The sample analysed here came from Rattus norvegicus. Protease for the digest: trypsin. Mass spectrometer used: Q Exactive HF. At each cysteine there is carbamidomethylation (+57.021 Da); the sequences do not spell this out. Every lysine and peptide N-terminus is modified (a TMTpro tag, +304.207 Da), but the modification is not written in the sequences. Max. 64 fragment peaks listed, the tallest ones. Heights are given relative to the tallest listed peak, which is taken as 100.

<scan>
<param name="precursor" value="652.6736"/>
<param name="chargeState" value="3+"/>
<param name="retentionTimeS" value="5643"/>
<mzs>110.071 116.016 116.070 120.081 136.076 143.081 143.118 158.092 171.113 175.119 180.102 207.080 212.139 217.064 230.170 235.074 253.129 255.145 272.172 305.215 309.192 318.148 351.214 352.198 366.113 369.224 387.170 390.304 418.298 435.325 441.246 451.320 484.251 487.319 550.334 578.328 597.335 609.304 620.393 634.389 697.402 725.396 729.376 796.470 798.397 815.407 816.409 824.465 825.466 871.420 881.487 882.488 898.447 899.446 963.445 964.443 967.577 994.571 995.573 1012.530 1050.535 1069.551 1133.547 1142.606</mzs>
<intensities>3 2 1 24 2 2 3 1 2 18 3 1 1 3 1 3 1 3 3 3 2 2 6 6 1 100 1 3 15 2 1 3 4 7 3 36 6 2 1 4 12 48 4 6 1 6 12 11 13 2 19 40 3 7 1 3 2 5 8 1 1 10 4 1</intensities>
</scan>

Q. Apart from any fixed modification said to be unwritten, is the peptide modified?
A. Yes (oxidation on M7).

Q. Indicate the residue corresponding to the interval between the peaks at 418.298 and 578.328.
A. That is a gap of 160.030, so it matches cysteine (C) with carbamidomethylation (residue mass 160.031).

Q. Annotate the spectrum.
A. y1 +R at 175.119, y2 +P at 272.172, y3 +P at 369.224, y4 +D at 484.251, y5 +I at 597.335, y7 +SM at 815.407, b1 +L at 418.298, b2 +C at 578.328, b3 +F at 725.396, b4 +V at 824.465, b5 +G at 881.487, b6 +L at 994.571, y1-NH3 at 158.092, y2-NH3 at 255.145, y3-H2O at 351.214, y3-NH3 at 352.198, y8-CH4SO at 898.447, a1 at 390.304, a2 at 550.334, a3 at 697.402, a4 at 796.470, int. GL-CO at 143.118, int. GL at 171.113, int. M[Oxidation]S-CO at 207.080, int. M[Oxidation]S-H2O at 217.064, int. M[Oxidation]S at 235.074, int. GLM[Oxidation] at 318.148, int. M[Oxidation]SM at 366.113, imm. F at 120.081, tag ion at 305.215

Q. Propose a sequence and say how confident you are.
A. LCFVGLM[Oxidation]SMIDPPR
Confidence: firm